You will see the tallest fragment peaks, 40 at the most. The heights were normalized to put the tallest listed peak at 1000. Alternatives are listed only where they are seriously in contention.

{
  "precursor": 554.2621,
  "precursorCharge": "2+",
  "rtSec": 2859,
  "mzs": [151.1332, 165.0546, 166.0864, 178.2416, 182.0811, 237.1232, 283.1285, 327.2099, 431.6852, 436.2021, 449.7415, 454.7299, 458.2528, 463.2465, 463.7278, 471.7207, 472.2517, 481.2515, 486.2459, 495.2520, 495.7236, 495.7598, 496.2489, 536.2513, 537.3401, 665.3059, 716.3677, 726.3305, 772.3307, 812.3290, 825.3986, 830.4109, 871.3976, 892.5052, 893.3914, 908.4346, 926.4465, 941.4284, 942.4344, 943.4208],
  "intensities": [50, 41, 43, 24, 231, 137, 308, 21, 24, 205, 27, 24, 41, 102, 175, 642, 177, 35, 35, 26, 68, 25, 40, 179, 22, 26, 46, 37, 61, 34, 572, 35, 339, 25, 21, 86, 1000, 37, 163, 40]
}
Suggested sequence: VPVEGDEVTY (prob. 90%)
Calculated monoisotopic mass: 1106.5132 Da | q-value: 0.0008 | Order taken from the database: V1-V3, E4-E7
Identified fragments: 926.45 b9 | 825.40 b8 | 283.13 y2 | 182.08 y1 | 908.43 b9-H2O | 726.33 b7 | 812.33 y7 | 893.39 y8-H2O

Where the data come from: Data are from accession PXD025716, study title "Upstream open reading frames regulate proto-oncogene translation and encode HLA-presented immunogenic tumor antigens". Biological source: Homo sapiens. Immunopeptidome study searching for HLA class I ligands derived from upstream open reading frames (uORFs) in malignant and benign tissues to find tumor-associated antigens. This deposit holds only benign CD34-enriched hematopoietic progenitor cells from five donors, each measured in 3 to 5 technical replicate injections. The sample: material: CD34-enriched hematopoietic progenitor cells from mobilized blood; clinical group: benign (no hematological malignancy); extract: HLA class I peptides (W6/32 immunoaffinity); method: nano-LC-MS/MS, Orbitrap Fusion Lumos, CID, positive. No enzymatic digestion preceded the measurement of these peptides. Ions fragmented via CID.